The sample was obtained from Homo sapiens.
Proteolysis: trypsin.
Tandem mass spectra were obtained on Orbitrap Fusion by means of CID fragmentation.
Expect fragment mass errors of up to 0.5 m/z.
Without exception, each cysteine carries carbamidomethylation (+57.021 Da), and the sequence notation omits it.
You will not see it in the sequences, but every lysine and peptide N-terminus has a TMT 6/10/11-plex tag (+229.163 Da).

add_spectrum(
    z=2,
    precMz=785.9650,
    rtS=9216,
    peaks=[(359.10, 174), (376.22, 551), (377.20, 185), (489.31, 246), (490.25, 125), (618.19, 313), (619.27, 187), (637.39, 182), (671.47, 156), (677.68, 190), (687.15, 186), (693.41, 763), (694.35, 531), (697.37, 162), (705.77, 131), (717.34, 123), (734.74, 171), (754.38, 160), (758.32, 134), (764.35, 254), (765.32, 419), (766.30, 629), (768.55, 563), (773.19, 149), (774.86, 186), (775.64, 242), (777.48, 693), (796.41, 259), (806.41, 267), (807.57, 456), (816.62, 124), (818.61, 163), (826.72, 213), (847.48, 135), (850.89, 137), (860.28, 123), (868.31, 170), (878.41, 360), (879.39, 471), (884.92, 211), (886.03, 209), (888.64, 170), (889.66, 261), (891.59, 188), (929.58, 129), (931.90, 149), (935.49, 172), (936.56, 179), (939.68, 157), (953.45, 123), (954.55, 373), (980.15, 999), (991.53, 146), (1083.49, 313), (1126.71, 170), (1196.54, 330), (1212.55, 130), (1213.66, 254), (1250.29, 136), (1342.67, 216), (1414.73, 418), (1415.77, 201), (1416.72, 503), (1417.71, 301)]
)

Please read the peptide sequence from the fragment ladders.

A precursor at m/z 785.9650 with charge 2+ means a neutral mass of 1569.915 Da.

y ions, from the C-terminus, starting at water plus a proton (19.018):
y1 376.22: +357.20 = K(+229.16)
y2 489.31: +113.09 = L/I
y4 693.41: +204.10 = a gap (could be F + G, or G + M(+15.99), in either order)
y5 806.41: +113.00 = L/I
y6 953.45: +147.04 = F
y(n) 1212.55: +259.10 = a gap (could be C(+57.02) + V, or M + Q, in either order)
The whole peptide (MH+) lies 358.37 above the last y ion, matching E with the terminal +229.16

Here is the b series, read from the N-terminus and starting from a proton (1.007):
b1 359.10: +358.09 = E with the terminal +229.16
b(n) 618.19: +259.09 = a gap (could be C(+57.02) + V, or M + Q, in either order)
b(n) 765.32: +147.13 = F
b(n) 878.41: +113.09 = L/I
b(n) 935.49: +57.08 = G
Going from the last b ion to the whole peptide (MH+ minus water): 617.42 = an unread stretch

Across the two ladders, b 935.49 to the complement of y 489.31: 147.13 = F

What the steps support is E[259.09]FLGFLK; they leave the rest open. Read L as L or I.

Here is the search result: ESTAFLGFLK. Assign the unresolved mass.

Gap 259.09 -> STA (259.117)
Whole peptide: calculated 1569.917 Da, measured 1569.915.

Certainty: near certain
Annotated peaks: 359.10 is b1, 376.22 is y1, 377.20 is y1 isotope, 489.31 is y2, 618.19 is b4, 693.41 is y4, 765.32 is b5, 806.41 is y5, 878.41 is b6, 935.49 is b7, 953.45 is y6, 1212.55 is y9